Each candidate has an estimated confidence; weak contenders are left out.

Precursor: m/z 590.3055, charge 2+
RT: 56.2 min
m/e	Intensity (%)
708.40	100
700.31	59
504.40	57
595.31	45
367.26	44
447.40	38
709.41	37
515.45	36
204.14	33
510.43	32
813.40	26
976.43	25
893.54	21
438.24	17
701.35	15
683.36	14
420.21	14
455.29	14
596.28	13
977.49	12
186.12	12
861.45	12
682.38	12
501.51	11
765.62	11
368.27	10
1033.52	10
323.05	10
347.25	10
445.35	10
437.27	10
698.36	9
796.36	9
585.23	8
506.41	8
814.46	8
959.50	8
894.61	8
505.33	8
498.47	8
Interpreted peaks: {"y2-H2O": 186.12, "y2": 204.14, "y3": 367.26, "y3 iso1": 368.27, "y7-H2O 2+": 438.24, "y7 2+": 447.40, "b4-NH3": 455.29, "y8 2+": 504.40, "b5": 585.23, "y5": 595.31, "y5 iso1": 596.28, "b6-H2O": 682.38, "b6-NH3": 683.36, "b6": 700.31, "b6 iso1": 701.35, "y6": 708.40, "y6 iso1": 709.41, "b7-NH3": 796.36, "b7": 813.40, "b7 iso1": 814.46, "y7": 893.54, "y7 iso1": 894.61, "b8-NH3": 959.50, "b8": 976.43, "b8 iso1": 977.49, "b9": 1033.52}
Ranked matches:
1) DGNK(+57.02)LDLYGK | 75%
2) other | 25%

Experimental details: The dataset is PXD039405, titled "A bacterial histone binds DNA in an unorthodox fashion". Sample details: organism: Bdellovibrio bacteriovorus; material: cells; extract: sucrose gradient top fraction (soluble cytosolic proteins); method: LTQ Orbitrap Velos, CID, 120 min stepped gradient. Proteins were cut into peptides with trypsin. Precursor fragmentation: CID. Low-resolution MS/MS; allow 0.5 m/z on fragment masses.